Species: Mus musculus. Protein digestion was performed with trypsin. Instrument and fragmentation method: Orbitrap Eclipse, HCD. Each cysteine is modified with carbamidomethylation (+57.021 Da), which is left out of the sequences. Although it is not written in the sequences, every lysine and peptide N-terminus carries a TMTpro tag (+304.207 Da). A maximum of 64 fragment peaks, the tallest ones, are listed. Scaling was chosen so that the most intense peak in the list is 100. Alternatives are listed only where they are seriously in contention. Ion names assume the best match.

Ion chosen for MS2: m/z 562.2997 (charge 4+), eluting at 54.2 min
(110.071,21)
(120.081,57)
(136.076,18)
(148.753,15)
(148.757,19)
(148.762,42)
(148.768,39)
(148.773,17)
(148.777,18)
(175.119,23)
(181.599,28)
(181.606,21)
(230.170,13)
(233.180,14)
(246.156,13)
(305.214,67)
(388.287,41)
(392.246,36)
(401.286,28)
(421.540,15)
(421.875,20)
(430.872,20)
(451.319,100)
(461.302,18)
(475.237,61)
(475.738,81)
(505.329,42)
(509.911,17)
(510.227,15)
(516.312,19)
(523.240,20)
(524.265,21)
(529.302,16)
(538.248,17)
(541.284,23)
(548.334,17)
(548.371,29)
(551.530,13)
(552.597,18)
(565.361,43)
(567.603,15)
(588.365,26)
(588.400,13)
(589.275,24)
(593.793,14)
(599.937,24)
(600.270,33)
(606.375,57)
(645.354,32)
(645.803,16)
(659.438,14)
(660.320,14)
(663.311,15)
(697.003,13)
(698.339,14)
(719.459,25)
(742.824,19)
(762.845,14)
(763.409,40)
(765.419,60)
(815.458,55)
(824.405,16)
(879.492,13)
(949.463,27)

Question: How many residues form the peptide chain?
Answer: Residue count: 18.

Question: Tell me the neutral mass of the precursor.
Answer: Neutral mass = 4 × (m/z − 1.00728) = 2245.170 Da.

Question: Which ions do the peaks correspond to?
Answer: [(175.12, "y1 +R"), (401.29, "y3 +II"), (516.31, "y4 +D"), (645.35, "y5 +E"), (815.46, "y7 +GL"), (392.25, "b1 +S"), (529.30, "b2 +H"), (763.41, "b4 +SF"), (949.46, "b6 +AD"), (475.24, "b6++"), (593.79, "b9-H2O++"), (110.07, "imm. H"), (120.08, "imm. F"), (305.21, "intact tag")]

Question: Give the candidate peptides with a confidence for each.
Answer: SHSFADPASNLGLEDIIR
Certainty: 99%

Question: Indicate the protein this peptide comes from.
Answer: Nuclear receptor corepressor 1 (Ncor1, Q60974), residues 2265 to 2282.

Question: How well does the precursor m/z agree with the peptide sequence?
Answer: Theory gives m/z 562.2989; the error is then +1.5 ppm.